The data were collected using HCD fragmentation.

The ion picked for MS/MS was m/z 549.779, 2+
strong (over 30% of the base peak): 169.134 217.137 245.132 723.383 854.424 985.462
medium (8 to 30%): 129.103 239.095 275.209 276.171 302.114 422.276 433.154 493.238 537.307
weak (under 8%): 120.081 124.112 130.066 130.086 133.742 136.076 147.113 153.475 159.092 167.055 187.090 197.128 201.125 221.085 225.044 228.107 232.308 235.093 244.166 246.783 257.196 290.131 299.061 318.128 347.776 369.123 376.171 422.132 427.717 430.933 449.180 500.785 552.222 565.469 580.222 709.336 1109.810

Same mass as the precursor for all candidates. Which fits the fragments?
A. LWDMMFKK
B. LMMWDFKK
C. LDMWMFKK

LMMWDFKK, option B.

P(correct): 99%
Matched peaks: 120.08 Imm-F, 129.10 y1-H2O, 130.09 y1-NH3, 147.11 y1, 159.09 Imm-W, 217.14 a2, 245.13 b2, 257.20 y2-H2O, 275.21 y2, 276.17 internal FK, 290.13 internal MW-CO, 302.11 internal WD, 318.13 internal MW, 376.17 b3, 422.28 y3, 427.72 y6^2, 433.15 internal MWD, 449.18 internal WDF, 493.24 y7^2, 537.31 y4, 580.22 internal MWDF, 723.38 y5, 854.42 y6, 985.46 y7